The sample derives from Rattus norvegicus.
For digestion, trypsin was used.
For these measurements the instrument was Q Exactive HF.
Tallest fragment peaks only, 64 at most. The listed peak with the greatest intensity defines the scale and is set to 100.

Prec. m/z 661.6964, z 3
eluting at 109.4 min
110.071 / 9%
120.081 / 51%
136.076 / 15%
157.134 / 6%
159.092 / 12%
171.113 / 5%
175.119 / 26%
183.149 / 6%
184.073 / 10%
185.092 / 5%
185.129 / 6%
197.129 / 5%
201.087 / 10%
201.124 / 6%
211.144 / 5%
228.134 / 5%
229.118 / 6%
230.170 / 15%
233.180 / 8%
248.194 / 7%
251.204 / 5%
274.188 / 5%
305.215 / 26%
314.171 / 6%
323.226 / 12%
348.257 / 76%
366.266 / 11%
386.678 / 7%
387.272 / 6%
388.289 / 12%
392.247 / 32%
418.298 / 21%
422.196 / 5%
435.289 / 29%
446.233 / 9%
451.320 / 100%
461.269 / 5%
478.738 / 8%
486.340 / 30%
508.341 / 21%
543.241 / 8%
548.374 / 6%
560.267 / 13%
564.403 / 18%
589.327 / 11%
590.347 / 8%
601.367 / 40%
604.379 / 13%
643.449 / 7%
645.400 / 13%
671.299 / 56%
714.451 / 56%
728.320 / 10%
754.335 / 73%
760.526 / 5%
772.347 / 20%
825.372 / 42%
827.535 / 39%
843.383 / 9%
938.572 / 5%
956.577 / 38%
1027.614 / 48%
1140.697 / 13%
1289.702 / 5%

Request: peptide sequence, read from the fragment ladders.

The precursor at m/z 661.6964 with charge 3+ has a neutral mass of 1982.067 Da.

Beginning at water plus a proton (19.018), read the y ions from the C-terminus:
y1 175.119: +156.101 = R
y2 274.188: +99.069 = V
y3 387.272: +113.084 = L/I
y4 486.340: +99.068 = V
y5 601.367: +115.027 = D
y6 714.451: +113.084 = L/I
y7 827.535: +113.084 = L/I
y8 956.577: +129.042 = E
y9 1027.614: +71.037 = A
y10 1140.697: +113.083 = L/I
Step from the final y ion to the whole peptide (MH+): 842.38 = an unassigned stretch

b series, N-terminal end first, starting from the mass of a proton (1.007):
b1 392.247: +391.240 = S with the terminal +304.21
b2 543.241: +150.994 = C(+47.98)
b3 671.299: +128.058 = Q
b4 772.347: +101.048 = T
b5 843.383: +71.036 = A

The matched peptide reads (+304.21)-SC(+47.98)QTALAEILDVLVR and has a calculated mass of 1982.068 Da. These steps cannot tell L from I.

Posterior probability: 90%
Peak assignments: 157.134 [int. AL-CO], 175.119 [y1], 185.129 [int. AL], 201.087 [int. AE], 201.124 [int. LD-CO], 229.118 [int. LD], 274.188 [y2], 305.215 [tag ion], 314.171 [int. LAE], 387.272 [y3], 392.247 [b1], 486.340 [y4], 543.241 [b2], 601.367 [y5], 671.299 [b3], 714.451 [y6], 754.335 [b4-H2O], 772.347 [b4], 825.372 [b5-H2O], 827.535 [y7], 843.383 [b5], 938.572 [y8-H2O], 956.577 [y8], 1027.614 [y9], 1140.697 [y10]